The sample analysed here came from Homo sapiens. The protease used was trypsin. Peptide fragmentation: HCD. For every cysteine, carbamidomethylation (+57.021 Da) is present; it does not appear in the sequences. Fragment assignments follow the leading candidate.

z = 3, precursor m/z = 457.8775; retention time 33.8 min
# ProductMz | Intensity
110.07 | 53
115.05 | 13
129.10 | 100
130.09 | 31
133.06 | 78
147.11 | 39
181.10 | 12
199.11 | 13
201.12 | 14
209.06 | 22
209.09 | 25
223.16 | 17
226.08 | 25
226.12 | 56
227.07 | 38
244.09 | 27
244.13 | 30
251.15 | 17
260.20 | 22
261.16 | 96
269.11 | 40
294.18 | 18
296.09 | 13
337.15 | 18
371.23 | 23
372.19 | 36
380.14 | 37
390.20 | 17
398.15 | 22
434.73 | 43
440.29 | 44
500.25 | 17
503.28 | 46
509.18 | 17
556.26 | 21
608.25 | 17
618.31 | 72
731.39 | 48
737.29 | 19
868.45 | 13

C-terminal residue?
K, lysine.

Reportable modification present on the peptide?
No, none to report.

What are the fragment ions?
147.11 (y1 +K) | 261.16 (y2 +N) | 390.20 (y3 +E) | 503.28 (y4 +L) | 618.31 (y5 +D) | 731.39 (y6 +I) | 868.45 (y7 +H) | 434.73 (y7 2+) | 500.25 (y8 2+ +M) | 244.09 (b2 +DQ) | 129.10 (y1-H2O) | 130.09 (y1-NH3) | 244.13 (y2-NH3) | 372.19 (y3-H2O) | 226.08 (b2-H2O) | 227.07 (b2-NH3) | 737.29 (b6-NH3) | 223.16 (internal HI-CO) | 251.15 (internal HI) | 269.11 (internal MH) | 380.14 (internal EMH-H2O) | 398.15 (internal EMH) | 110.07 (immonium H)

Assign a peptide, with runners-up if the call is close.
DQEMHIDLENK 99%

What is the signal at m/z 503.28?
The signal at m/z 503.28 is annotated y4: the last 4 residues (LENK), charge 1+.

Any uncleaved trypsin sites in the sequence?
No site was missed.